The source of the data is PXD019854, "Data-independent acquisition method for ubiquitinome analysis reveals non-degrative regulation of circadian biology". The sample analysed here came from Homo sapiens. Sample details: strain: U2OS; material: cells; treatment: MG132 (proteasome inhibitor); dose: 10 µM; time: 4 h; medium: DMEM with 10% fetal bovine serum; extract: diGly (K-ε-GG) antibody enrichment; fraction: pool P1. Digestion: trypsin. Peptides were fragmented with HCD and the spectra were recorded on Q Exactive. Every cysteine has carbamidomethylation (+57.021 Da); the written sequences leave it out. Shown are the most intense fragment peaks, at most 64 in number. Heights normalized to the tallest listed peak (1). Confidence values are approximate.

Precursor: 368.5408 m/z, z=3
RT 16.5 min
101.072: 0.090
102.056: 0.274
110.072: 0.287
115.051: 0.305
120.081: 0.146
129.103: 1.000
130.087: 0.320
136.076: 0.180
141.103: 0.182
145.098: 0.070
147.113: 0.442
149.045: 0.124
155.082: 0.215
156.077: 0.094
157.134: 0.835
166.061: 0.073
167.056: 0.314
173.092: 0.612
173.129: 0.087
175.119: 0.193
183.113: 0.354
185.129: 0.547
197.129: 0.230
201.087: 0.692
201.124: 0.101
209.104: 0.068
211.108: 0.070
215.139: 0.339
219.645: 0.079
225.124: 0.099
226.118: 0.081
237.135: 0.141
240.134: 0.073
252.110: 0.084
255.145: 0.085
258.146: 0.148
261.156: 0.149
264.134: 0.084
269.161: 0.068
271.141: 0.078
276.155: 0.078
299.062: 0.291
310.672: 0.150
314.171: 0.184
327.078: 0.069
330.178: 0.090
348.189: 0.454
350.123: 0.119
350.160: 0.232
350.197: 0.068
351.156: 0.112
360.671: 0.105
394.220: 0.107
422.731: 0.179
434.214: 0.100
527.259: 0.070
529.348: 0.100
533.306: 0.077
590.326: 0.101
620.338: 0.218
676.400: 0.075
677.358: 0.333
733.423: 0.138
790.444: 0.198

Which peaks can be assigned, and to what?
- imm E, 102.06
- y1-H2O, 129.10
- y1-NH3, 130.09
- y1, 147.11
- a2, 157.13
- b2, 185.13
- y2, 261.16
- b3, 314.17
- y3-H2O, 330.18
- y3, 348.19
- y4, 590.33
- y5, 677.36
- y6, 790.44

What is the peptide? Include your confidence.
1. LAELSK[GG]SNK (confidence 99%)

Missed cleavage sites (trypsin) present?
None were missed.